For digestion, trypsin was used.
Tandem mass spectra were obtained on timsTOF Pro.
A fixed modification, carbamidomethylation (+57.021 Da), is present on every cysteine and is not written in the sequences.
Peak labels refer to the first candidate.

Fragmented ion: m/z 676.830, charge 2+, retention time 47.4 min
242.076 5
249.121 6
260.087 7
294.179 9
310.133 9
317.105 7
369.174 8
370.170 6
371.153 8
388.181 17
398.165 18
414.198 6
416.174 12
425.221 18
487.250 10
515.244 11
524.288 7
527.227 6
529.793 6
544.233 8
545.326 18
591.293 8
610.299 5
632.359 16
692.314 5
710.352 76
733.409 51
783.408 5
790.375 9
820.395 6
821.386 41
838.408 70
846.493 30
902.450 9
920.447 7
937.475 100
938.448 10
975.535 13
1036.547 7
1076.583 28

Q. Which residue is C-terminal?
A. Lysine [K].

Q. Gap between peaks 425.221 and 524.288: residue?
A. Gap: 99.067 | Match: valine (V) | Residue mass: 99.068

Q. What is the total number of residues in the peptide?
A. Peptide length = 13 residues.

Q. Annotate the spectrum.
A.
b3-H2O 242.076
b3 260.087
y2 294.179
b4 317.105
a5 388.181
b5-H2O 398.165
VQGE internal 414.198
b5 416.174
y3 425.221
a6 487.250
b6 515.244
y4 524.288
y6 710.352
y7-H2O 820.395
y7-NH3 821.386
y7 838.408
y8-NH3 920.447
y8 937.475
y9 1036.547

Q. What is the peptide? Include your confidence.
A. GSDGVVQGEVMFK, probability 99%
Likely also present: FETEITSPTLSK/2 at m/z 676.85, with y5 545.326, y6 632.359, y7 733.409, y8 846.493, y9 975.535, y10 1076.583